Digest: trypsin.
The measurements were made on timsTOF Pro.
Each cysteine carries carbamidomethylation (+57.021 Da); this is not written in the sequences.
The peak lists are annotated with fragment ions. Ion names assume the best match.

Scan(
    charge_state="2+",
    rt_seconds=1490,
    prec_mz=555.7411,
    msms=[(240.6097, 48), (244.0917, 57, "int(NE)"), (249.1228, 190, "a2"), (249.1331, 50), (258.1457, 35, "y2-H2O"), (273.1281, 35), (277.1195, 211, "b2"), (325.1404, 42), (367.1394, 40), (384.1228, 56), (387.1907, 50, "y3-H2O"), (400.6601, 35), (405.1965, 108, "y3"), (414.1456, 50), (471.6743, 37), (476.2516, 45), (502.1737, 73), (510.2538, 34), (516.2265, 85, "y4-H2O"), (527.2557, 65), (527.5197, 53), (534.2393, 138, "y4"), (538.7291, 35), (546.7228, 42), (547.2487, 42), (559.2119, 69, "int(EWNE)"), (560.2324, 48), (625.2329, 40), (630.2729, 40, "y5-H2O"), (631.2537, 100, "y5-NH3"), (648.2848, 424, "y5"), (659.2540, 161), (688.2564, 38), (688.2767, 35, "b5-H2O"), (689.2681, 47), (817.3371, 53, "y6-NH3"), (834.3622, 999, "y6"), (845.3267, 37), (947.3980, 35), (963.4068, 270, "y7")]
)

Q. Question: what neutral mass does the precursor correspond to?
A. Neutral mass = 2 × (m/z − 1.00728) = 1109.468 Da.

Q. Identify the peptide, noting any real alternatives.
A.
- FEWNEEEK (secure, 99%)

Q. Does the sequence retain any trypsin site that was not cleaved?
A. No site was missed.